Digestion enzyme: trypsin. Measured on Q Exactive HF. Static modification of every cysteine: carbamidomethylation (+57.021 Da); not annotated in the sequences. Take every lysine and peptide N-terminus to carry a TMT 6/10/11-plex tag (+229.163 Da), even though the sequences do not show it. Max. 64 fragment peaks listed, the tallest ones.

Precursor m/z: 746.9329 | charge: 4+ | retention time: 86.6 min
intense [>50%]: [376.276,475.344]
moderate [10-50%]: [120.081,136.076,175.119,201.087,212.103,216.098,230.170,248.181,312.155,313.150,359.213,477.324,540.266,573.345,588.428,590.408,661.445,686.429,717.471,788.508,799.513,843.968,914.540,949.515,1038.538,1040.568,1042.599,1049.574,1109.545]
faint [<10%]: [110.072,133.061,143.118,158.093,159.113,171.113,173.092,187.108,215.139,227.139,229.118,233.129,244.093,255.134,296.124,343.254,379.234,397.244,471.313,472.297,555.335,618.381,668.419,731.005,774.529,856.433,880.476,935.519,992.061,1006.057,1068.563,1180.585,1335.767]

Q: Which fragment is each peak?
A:
136.08: imm(Y)
143.12: internal VA-CO
159.11: internal SV-CO
171.11: internal VA
173.09: internal AE-CO
187.11: internal SV
201.09: internal AE
212.10: internal PN
215.14: internal LT
216.10: internal DQ-CO
229.12: internal LD
230.17: tag ion
244.09: internal DQ
359.21: b1
376.28: y1
472.30: b2
475.34: y2
555.34: b3-H2O
573.35: b3
588.43: y3
668.42: b4-H2O
686.43: b4
717.47: y4
788.51: y5
799.51: b5
843.97: b12(2+)
914.54: b6
949.52: b14(2+)
1006.06: b15(2+)
1040.57: b16-H2O(2+)
1042.60: b7
1049.57: b16(2+)

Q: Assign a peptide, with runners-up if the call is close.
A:
1. ELTLLDQPYIRDPNISVAELVK 99%

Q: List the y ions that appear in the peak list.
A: y1, y2, y3, y4 and y5.

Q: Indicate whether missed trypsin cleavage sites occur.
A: Missed after R11; count 1.